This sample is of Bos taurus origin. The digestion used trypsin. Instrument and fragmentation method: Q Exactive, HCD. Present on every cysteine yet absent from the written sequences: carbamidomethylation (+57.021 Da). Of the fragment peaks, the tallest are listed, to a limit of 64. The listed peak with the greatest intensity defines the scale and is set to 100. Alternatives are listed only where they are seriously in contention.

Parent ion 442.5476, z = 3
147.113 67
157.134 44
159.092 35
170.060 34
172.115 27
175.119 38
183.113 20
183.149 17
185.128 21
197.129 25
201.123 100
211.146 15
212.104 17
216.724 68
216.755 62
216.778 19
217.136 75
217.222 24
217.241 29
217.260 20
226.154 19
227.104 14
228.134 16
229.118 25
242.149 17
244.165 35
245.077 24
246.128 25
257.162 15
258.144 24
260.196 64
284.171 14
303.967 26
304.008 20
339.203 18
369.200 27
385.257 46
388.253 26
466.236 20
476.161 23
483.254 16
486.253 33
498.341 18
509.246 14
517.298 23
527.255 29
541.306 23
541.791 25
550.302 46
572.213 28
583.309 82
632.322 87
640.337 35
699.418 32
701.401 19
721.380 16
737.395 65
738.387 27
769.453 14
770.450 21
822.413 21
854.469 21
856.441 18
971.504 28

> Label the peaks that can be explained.
147.113 y1 +K
284.171 y2 +H
527.255 y4 +EN
640.337 y5 +L
737.395 y6 +P
369.200 y6++
476.161 b3 +WEC
509.246 y4-H2O
159.092 immonium W

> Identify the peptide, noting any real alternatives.
1) WECLPLENHK (near certain)
Probable co-eluting peptide: DLKPELDELQK/3 at m/z 443.24, with b2 229.118, y3 388.253, y4 517.298, b5 583.309, y5 632.322, y8 971.504